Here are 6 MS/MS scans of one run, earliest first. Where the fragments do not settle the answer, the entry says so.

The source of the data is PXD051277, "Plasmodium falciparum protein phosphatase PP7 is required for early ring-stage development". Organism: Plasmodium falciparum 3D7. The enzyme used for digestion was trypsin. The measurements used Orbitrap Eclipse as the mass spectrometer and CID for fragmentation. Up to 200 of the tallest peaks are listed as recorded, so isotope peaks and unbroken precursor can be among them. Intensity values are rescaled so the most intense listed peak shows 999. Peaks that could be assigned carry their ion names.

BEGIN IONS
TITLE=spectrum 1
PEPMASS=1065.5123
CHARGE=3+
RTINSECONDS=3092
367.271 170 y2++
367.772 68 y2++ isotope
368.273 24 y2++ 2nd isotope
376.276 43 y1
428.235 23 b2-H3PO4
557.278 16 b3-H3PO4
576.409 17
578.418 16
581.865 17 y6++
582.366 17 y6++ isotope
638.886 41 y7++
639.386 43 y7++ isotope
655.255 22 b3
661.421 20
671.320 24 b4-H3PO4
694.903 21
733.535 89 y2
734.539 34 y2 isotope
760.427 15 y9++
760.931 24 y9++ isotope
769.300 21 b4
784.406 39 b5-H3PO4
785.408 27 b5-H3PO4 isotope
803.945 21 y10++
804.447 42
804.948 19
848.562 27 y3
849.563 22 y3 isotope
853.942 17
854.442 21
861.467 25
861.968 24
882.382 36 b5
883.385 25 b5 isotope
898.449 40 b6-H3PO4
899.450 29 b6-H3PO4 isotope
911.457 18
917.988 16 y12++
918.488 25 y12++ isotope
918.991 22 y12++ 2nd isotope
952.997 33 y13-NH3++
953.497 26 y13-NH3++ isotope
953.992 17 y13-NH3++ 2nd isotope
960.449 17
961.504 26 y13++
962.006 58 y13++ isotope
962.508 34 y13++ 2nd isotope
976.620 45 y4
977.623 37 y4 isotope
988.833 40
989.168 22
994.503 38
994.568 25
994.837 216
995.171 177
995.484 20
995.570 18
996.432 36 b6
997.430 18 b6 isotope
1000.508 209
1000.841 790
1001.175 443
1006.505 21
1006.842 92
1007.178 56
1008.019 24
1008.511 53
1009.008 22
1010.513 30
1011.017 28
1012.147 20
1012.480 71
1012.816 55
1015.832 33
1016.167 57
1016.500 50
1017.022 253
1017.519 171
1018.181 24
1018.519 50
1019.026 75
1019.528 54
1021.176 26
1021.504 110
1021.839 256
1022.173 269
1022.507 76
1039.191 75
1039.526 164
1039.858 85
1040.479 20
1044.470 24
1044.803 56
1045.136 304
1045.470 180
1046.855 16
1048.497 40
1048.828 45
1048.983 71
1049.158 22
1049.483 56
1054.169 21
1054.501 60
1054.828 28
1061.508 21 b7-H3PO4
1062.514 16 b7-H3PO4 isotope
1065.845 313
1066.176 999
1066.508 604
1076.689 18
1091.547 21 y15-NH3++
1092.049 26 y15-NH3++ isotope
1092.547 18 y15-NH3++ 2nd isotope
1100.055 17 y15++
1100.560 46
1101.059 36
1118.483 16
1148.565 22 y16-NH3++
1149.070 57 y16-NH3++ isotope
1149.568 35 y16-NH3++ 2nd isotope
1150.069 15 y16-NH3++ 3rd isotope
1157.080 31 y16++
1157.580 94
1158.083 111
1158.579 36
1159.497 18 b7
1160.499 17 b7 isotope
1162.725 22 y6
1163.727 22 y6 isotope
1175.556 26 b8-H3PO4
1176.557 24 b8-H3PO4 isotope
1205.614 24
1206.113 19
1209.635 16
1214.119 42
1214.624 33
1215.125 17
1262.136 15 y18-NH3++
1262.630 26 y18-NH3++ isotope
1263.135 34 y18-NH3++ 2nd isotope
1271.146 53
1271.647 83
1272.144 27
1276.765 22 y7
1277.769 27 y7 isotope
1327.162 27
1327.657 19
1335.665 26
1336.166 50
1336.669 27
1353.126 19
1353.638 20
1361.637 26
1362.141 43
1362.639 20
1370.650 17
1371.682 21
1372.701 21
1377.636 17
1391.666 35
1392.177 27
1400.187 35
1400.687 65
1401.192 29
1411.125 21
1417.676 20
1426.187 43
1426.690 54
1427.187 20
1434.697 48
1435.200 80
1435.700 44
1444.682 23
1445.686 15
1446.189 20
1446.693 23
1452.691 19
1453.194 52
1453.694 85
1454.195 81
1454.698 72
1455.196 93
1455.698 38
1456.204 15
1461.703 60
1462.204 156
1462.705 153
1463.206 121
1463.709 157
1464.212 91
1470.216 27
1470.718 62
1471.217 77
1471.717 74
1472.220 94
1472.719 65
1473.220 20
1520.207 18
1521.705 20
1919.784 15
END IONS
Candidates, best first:
1. (tmt)-S(ph)EENINYNSNNSNENSVQDK(tmt)K(tmt) | 99%

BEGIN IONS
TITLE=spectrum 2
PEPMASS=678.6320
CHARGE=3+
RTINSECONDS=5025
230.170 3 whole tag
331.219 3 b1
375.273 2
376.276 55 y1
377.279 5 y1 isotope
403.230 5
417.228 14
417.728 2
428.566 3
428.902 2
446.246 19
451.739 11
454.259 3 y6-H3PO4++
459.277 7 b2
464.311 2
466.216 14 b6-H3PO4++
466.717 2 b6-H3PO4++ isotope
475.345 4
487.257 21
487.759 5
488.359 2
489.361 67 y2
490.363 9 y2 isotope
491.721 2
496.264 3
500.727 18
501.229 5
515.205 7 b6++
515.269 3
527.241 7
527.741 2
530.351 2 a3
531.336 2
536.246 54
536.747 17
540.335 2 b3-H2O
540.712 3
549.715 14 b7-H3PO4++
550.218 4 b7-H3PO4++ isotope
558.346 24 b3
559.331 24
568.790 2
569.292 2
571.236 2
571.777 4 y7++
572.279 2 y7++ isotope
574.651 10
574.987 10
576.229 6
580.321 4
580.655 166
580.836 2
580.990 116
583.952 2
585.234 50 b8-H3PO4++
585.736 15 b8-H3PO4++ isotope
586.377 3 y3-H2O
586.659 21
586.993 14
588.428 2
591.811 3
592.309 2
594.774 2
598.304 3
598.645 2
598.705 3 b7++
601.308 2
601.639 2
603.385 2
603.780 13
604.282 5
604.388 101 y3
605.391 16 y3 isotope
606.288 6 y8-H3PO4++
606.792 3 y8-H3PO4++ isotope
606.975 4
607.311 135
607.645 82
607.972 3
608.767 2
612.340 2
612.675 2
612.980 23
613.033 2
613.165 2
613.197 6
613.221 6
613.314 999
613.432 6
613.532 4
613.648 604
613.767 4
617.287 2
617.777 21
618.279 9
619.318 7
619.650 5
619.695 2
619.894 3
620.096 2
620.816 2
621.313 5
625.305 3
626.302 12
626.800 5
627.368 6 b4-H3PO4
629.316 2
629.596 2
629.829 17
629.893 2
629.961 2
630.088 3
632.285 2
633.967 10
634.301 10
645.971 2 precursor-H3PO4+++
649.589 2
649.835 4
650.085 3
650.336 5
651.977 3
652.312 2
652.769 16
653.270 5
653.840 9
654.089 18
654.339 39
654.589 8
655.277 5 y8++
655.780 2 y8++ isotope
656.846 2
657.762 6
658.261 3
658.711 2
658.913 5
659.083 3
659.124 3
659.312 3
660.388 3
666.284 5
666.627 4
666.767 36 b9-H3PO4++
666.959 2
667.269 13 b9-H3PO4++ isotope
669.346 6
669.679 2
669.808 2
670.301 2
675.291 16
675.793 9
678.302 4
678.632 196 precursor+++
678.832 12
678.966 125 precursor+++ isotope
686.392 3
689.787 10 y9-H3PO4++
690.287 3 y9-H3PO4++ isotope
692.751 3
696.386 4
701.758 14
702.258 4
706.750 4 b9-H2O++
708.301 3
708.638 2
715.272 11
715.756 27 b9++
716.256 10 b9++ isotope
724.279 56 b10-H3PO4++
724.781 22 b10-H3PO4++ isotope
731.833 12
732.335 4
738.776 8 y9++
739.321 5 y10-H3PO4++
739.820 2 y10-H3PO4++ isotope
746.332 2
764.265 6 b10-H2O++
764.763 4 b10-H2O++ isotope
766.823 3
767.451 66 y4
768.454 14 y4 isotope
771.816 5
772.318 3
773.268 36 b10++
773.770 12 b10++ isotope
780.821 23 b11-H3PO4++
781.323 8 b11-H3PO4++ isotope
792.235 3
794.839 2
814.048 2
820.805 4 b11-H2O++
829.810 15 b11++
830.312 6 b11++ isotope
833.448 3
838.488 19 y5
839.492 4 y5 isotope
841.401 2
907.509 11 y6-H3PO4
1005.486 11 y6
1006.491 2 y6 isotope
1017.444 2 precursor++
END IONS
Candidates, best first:
1. (tmt)-TQVS(ph)S(ph)HS(ph)AYDLK(tmt) | 99%

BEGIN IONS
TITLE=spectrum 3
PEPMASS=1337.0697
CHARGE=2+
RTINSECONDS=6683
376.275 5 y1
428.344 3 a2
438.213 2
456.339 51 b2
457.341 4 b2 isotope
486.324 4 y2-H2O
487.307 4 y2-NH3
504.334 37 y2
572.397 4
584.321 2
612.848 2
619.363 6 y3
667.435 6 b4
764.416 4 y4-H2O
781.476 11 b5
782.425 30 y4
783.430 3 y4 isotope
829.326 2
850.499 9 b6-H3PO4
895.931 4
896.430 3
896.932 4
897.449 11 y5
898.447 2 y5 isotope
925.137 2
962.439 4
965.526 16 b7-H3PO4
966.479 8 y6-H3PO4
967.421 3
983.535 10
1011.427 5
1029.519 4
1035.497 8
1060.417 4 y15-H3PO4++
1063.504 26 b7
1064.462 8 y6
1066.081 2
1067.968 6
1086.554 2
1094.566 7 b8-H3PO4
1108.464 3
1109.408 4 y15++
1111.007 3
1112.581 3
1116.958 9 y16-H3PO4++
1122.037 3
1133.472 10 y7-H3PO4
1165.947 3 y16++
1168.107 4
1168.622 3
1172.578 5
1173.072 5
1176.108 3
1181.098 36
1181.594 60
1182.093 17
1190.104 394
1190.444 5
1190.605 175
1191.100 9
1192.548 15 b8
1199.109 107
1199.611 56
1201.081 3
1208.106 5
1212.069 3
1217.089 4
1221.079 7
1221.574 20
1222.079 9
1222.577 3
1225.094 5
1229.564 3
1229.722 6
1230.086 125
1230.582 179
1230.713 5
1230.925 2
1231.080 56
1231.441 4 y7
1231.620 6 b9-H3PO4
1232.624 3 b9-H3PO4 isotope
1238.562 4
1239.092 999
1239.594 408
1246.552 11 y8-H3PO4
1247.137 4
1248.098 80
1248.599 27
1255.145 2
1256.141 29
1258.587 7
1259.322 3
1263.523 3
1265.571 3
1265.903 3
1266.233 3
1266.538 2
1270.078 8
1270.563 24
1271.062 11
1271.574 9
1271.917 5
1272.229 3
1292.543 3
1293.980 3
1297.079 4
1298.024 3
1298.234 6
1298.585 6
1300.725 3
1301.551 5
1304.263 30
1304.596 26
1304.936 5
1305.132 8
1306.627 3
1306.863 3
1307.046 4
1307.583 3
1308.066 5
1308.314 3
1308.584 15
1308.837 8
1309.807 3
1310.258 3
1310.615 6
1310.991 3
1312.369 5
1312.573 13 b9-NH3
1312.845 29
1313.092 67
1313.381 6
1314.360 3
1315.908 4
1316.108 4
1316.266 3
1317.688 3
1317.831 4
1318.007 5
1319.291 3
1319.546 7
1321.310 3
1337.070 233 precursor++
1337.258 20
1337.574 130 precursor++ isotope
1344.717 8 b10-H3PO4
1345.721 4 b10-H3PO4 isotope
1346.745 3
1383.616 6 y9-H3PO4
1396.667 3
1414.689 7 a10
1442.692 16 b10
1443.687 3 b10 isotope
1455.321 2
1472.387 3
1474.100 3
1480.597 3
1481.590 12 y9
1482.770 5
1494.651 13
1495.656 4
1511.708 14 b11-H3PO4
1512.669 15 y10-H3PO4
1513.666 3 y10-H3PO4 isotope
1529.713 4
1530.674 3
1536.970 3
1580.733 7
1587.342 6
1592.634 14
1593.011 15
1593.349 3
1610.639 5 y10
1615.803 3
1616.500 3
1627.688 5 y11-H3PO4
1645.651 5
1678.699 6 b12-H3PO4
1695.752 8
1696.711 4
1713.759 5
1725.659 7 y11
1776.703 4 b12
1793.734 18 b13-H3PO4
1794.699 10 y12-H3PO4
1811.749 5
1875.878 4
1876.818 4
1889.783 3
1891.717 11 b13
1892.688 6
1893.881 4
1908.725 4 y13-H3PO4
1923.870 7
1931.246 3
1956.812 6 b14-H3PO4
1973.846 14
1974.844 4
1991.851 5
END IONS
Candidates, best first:
1. (tmt)-IIPNNS(ph)DEHLS(ph)S(ph)DYDQK(tmt) | 90%

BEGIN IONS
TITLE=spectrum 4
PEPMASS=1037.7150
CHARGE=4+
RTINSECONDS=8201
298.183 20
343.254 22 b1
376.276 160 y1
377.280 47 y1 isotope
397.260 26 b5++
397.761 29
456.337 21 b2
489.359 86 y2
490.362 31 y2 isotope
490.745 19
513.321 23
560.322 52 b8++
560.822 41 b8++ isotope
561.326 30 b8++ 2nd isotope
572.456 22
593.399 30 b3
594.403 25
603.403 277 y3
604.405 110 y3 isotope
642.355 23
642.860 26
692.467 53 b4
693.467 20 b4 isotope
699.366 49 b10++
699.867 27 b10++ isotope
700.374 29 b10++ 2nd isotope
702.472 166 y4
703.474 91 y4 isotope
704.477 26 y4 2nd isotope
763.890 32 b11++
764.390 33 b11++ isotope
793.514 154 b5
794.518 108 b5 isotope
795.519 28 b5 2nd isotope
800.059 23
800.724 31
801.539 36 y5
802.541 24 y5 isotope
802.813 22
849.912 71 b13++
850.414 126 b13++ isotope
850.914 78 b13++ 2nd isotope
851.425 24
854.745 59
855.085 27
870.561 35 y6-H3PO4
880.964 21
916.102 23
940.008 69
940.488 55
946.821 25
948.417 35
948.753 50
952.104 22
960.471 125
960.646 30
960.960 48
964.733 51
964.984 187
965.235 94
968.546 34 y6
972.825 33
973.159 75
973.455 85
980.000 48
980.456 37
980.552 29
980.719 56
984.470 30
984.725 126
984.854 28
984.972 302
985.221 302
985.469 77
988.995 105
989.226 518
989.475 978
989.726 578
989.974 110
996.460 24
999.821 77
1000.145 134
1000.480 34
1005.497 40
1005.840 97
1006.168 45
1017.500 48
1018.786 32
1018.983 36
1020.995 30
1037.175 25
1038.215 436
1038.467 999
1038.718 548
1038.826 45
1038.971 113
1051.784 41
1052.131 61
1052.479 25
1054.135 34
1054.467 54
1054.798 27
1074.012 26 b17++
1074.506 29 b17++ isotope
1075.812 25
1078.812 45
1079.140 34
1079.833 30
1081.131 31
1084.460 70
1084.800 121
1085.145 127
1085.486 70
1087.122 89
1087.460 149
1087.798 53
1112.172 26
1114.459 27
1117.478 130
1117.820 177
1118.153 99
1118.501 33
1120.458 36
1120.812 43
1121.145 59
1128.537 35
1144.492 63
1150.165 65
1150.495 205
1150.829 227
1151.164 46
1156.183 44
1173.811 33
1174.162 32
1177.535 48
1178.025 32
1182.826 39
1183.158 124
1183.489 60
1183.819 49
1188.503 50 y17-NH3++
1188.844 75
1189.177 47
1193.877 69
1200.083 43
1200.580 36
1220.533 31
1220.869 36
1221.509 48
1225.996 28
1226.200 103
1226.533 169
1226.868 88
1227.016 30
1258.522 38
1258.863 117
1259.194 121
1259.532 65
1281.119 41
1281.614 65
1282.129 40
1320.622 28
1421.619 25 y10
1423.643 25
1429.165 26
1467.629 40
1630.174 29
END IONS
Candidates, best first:
1. (tmt)-IIHVTPNDYDEGDGYVEHIYS(ph)DGS(ph)NS(ph)VVNIK(tmt) | 75%
2. (tmt)-IIHVTPNDYDEGDGYVEHIY(ph)SDGS(ph)NS(ph)VVNIK(tmt) | 10%
3. (tmt)-IIHVTPNDYDEGDGYVEHIY(ph)S(ph)DGSNS(ph)VVNIK(tmt) | 10%
Localization is not certain.

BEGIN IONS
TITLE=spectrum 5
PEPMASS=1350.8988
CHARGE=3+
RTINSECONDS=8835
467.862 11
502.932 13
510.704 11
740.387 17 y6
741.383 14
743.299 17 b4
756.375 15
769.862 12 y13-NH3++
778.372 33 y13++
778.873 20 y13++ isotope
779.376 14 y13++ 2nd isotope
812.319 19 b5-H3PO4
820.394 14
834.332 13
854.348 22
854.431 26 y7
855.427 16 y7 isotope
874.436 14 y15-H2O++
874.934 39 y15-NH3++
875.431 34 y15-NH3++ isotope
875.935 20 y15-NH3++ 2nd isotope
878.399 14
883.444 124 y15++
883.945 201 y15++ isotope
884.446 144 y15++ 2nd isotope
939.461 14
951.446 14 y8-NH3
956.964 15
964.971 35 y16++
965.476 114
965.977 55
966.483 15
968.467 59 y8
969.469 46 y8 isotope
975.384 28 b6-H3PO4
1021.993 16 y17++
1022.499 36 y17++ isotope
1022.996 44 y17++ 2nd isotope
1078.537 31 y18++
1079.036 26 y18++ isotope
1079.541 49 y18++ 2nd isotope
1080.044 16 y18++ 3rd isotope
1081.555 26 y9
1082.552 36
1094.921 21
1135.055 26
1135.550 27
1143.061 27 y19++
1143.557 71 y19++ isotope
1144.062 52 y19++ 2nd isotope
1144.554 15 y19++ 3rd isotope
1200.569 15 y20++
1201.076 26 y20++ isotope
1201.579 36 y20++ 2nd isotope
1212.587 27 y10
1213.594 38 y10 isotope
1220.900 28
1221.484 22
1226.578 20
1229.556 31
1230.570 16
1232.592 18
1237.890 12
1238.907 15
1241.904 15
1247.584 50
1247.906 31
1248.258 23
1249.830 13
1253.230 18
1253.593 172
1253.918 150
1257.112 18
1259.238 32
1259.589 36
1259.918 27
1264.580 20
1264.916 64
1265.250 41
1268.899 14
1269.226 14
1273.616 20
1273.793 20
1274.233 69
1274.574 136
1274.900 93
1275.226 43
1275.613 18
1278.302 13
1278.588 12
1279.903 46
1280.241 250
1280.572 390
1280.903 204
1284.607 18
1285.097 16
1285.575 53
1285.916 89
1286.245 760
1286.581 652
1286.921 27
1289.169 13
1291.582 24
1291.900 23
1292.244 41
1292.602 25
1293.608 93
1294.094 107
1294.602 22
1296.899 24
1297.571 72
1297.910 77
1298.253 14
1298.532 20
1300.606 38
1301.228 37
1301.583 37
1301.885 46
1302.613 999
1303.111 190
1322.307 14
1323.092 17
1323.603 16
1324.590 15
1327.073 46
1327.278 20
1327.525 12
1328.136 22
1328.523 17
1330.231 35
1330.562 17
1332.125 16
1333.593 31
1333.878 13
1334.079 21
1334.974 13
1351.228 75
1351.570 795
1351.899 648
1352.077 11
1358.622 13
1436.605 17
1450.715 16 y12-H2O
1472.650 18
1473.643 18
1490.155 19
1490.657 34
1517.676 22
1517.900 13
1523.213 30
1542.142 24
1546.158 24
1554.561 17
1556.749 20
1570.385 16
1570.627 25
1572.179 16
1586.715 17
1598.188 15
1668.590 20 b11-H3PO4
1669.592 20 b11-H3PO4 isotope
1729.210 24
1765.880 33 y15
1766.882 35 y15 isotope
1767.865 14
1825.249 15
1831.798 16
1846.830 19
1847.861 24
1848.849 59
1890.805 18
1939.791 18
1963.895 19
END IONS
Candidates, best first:
1. (tmt)-ANT(ph)M(ox)S(ph)YTYS(ph)FDELNYPLSQQMLNNNNSHLR | 35%
2. (tmt)-ANT(ph)M(ox)S(ph)YT(ph)YSFDELNYPLSQQMLNNNNSHLR | 35%
3. (tmt)-ANT(ph)M(ox)S(ph)YTY(ph)SFDELNYPLSQQMLNNNNSHLR | 5%
Localization is not certain.

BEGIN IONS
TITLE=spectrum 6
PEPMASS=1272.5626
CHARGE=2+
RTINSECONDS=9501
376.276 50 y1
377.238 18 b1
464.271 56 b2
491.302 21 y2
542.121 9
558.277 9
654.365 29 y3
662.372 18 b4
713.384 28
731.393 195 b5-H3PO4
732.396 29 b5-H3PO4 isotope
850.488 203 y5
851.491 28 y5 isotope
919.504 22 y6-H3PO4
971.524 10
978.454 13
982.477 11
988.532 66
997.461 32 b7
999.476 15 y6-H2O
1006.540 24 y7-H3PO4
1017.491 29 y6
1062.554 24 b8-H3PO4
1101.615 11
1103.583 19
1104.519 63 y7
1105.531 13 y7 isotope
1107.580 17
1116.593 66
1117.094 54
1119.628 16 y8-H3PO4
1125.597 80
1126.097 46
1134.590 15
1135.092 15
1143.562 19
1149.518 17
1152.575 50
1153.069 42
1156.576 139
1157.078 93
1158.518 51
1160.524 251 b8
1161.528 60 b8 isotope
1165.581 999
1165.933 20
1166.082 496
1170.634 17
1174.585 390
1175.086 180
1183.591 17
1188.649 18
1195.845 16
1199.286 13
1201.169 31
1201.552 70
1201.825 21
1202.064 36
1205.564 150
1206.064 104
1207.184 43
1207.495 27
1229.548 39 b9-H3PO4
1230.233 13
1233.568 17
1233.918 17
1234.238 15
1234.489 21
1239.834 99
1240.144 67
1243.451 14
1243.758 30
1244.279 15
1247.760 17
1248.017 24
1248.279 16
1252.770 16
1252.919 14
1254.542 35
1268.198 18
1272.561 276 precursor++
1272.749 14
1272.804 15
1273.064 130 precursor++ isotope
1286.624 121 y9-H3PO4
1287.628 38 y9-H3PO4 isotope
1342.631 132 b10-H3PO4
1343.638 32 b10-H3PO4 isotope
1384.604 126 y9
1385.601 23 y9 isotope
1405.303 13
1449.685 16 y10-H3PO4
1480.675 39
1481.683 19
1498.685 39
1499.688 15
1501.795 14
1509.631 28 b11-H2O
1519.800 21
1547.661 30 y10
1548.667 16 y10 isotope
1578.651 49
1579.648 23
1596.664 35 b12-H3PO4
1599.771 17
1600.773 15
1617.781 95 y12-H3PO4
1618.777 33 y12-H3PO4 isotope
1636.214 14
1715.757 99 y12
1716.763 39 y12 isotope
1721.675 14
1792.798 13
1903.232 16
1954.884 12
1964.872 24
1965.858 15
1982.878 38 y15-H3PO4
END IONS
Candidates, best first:
1. (tmt)-FSPTS(ph)PAYS(ph)ISS(ph)PVYDK(tmt) | 98%